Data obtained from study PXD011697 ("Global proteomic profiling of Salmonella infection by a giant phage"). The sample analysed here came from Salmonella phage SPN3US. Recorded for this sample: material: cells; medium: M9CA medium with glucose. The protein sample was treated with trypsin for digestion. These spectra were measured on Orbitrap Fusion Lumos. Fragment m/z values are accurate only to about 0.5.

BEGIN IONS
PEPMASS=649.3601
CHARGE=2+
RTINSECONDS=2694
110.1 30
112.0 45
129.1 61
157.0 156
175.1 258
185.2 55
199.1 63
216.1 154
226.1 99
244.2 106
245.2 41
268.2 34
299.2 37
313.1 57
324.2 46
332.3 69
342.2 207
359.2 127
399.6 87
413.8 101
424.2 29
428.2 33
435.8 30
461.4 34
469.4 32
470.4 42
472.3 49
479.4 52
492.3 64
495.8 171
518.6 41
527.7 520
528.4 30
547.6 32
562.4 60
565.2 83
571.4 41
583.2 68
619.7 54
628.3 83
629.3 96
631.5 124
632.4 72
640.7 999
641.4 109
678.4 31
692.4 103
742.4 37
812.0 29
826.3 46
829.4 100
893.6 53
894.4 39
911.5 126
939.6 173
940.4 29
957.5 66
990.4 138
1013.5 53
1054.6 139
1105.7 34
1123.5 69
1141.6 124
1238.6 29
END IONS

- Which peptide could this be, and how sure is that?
  1) RQALHGYLPSR [high]

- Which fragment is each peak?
  y1+ 175.1
y3+ 359.2
y4+ 472.3
y6+ 692.4
y7+ 829.4
y9+ 1013.5
y10+ 1141.6
y10++ 571.4
b4+ 469.4
b7+ 826.3
b7++ 413.8
b8+ 939.6
y2-H2O+ 244.2
y3-NH3+ 342.2
b2-NH3+ 268.2
b10-H2O+ 1105.7
a1+ 129.1
a8+ 911.5
precursor-H2O++ 640.7
immonium H 110.1
b8+ isotope 940.4

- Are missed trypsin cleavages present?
  The enzyme failed to cut after R1, giving a count of 1.

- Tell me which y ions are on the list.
  y1, y3, y4, y6, y7, y9 and y10.

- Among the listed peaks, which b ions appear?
  b4, b7 and b8.